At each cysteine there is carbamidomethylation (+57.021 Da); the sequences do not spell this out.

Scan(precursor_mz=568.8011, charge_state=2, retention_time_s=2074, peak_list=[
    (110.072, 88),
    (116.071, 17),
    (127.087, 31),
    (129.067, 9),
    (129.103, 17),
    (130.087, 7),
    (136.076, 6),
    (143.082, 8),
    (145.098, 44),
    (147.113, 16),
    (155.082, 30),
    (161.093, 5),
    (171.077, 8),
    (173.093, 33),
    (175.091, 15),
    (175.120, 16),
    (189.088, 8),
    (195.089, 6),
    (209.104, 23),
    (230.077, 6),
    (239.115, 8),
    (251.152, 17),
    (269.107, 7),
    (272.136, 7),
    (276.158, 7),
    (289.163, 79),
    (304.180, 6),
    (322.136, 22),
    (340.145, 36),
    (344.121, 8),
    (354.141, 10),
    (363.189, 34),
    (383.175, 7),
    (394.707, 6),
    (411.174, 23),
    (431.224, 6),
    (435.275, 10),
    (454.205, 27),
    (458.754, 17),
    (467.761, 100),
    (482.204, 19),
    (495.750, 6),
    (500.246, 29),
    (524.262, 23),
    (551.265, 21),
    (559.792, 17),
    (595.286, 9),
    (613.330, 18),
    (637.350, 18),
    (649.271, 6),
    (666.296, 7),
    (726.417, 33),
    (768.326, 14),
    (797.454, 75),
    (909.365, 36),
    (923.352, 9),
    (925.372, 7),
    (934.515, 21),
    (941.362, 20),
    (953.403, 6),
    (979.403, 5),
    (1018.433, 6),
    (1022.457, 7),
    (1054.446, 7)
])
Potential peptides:
* AMHALLHSEK (confidence 99%)
PTMs: none | Error: +6.0 ppm | Source protein: ATPase family gene 2 protein homolog B (AFG2B, Q9BVQ7) | Location: 416-425 | Protein's organism: Homo sapiens | Residues whose order the peaks leave open: A1-M2
Labelled peaks: {"imm. H": 110.072, "y1-18": 129.103, "y1-17": 130.087, "y1": 147.113, "a2": 175.091, "internal-HA": 209.104, "internal-LH": 251.152, "internal-MH": 269.107, "y2": 276.158, "b3-18": 322.136, "b3": 340.145, "internal-HSE": 354.141, "y3": 363.189, "b8(2+)": 431.224, "internal-HALL": 435.275, "y8-18(2+)": 458.754, "y8(2+)": 467.761, "b9(2+)": 495.750, "y4": 500.246, "b5": 524.262, "p-18(2+)": 559.792, "y5": 613.330, "b6": 637.350, "y6": 726.417, "y7": 797.454, "y8": 934.515}

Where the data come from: Organism(s): Homo sapiens. MS/MS fragmentation: HCD.